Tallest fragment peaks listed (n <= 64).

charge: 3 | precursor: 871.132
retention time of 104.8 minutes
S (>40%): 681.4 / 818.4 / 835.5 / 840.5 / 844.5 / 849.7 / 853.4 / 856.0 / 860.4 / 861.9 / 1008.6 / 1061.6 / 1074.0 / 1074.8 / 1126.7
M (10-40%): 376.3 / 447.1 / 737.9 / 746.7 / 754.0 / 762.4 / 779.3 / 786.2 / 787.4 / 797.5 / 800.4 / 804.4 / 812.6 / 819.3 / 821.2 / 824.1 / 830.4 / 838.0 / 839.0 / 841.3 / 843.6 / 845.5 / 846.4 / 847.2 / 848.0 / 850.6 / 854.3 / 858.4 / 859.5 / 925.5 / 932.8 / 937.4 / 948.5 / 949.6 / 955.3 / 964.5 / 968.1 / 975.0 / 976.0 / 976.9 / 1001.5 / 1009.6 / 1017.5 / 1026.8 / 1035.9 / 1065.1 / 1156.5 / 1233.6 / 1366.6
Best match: [TMT6plex]-LSEDSGALIQC[Carbamidomethyl]AVLYTTISGQR [90%]
Mods: a TMT 6/10/11-plex tag on the N-terminus and carbamidomethylation on C11 | Formula: C109[13C]4H188N29[15N]O38S | Calculated monoisotopic mass: 2610.3526 Da | Bond coverage: 8 of 21 | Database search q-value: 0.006 | Species: Homo sapiens | Measured neutral mass: 2610.374 Da | Residues whose order the peaks leave open: L1-G6, L8-A12, T16-I18, G20-R22
Explained peaks: 447.1 y4, 737.9 b12^2, 762.4 y7, 787.4 b13^2, 800.4 b6-18, 818.4 b6, 819.3 b6 isotope, 861.9 y15^2, 925.5 y8, 1017.5 b17-18^2, 1026.8 b17^2 or y19^2, 1126.7 b19^2

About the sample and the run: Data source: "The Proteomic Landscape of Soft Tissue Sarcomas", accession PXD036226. organism=Homo sapiens. Experimental condition: material: formalin-fixed paraffin-embedded tumour tissue; clinical group: soft tissue sarcoma; mixed: 10 sarcoma patient samples plus pooled reference; fraction: high-pH fraction 05. Enzymatic digestion was performed using trypsin. The spectra come from Orbitrap Fusion Lumos, and fragmentation was by CID. Fragment masses are of low resolution, good to about 0.5 m/z.